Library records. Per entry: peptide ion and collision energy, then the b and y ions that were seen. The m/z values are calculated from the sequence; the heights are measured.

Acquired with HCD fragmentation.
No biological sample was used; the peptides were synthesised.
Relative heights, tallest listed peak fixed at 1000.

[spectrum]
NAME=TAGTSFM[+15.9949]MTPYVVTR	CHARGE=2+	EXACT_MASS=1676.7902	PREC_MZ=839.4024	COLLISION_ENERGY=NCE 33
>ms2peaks
173.092 196 (b2)
175.119 297 (y1)
230.114 154 (b3)
276.167 150 (y2)
331.161 69 (b4)
375.235 288 (y3)
474.303 104 (y4)
565.262 44 (b6)
734.420 1000 (y6)
835.467 591 (y7)
966.508 666 (y8)
1113.543 248 (y9)
1260.612 140 (y10)
1347.644 144 (y11)

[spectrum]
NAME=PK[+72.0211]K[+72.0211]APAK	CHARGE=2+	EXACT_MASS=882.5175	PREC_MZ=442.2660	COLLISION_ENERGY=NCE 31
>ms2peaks
147.113 764 (y1)
218.150 217 (y2)
285.168 175 (b4^2)
298.176 368 (b2)
315.203 603 (y3)
333.695 308 (b5^2)
369.213 68 (b6^2)
386.240 247 (y4)
393.740 59 (y6^2)
498.292 435 (b3)
569.329 1000 (b4)
586.356 467 (y5)
666.382 83 (b5)
737.419 214 (b6)
786.472 603 (y6)

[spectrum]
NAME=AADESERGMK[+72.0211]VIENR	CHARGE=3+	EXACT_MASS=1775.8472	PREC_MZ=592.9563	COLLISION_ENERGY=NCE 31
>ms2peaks
143.081 515 (b2)
175.119 117 (y1)
258.108 153 (b3)
266.148 62 (y4^2)
289.162 223 (y2)
380.167 6 (b7^2)
387.151 25 (b4)
408.678 2 (b8^2)
415.740 51 (y6^2)
418.204 164 (y3)
531.289 310 (y4)
574.256 11 (b10^2)
587.822 85 (y9^2)
623.790 9 (b11^2)
630.357 194 (y5)
652.343 137 (y10^2)
695.859 447 (y11^2)
744.854 5 (b13^2)
759.327 14 (b7)
760.380 361 (y12^2)
816.348 12 (b8)
817.894 1000 (y13^2)
830.473 93 (y6)
853.412 121 (y14^2)
947.389 84 (b9)
961.514 10 (y7)
1018.535 33 (y8)
1147.505 62 (b10)
1246.573 10 (b11)
1390.711 2 (y11)

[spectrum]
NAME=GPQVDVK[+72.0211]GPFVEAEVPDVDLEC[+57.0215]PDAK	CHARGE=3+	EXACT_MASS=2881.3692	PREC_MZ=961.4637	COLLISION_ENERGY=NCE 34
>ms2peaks
147.113 538 (y1)
155.081 155 (b2)
218.150 290 (y2)
283.140 171 (b3)
382.208 230 (b4)
430.230 1000 (y4)
497.235 253 (b5)
596.304 423 (b6)
796.420 410 (b7)
853.441 372 (b8)
1097.563 346 (b10)
1196.631 330 (b11)

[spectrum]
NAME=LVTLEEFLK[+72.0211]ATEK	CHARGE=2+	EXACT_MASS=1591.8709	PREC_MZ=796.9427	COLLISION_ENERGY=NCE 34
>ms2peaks
147.113 199 (y1)
213.160 756 (b2)
276.155 77 (y2)
314.207 533 (b3)
377.203 330 (y3)
448.240 512 (y4)
556.334 42 (b5)
648.356 664 (y5)
761.440 418 (y6)
908.509 531 (y7)
1037.551 654 (y8)
1166.594 1000 (y9)
1279.678 376 (y10)
1380.726 619 (y11)

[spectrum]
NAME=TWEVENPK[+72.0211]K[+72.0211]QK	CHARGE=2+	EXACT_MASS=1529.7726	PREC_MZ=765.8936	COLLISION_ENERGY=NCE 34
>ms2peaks
147.113 1000 (y1)
288.134 277 (b2)
417.177 112 (b3)
475.287 121 (y3)
772.456 257 (y5)
886.499 65 (y6)
1015.542 75 (y7)
1114.610 53 (y8)
1243.653 104 (y9)

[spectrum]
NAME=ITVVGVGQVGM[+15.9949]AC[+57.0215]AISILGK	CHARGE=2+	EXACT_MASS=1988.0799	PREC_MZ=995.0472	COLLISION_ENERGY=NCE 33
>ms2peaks
147.113 153 (y1)
204.134 669 (y2)
215.139 401 (b2)
314.207 417 (b3)
317.218 802 (y3)
413.276 147 (b4)
430.302 214 (y4)
470.297 291 (b5)
517.334 1000 (y5)
569.366 126 (b6)
626.387 58 (b7)
630.419 257 (y6)
701.456 244 (y7)
754.446 138 (b8)
853.514 78 (b9)
1057.571 26 (b11)
1136.580 112 (y11)
1420.729 116 (y14)
1576.819 77 (y16)

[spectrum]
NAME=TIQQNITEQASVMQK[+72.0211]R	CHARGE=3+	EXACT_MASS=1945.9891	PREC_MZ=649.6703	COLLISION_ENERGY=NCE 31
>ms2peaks
175.119 641 (y1)
215.139 470 (b2)
317.671 194 (y4^2)
375.235 215 (y2)
503.294 463 (y3)
585.299 1000 (b5)
634.334 981 (y4)
698.383 415 (b6)
733.403 406 (y5)
799.431 261 (b7)
820.435 579 (y6)
891.472 604 (y7)
928.473 510 (b8)
1019.530 184 (y8)
1056.532 221 (b9)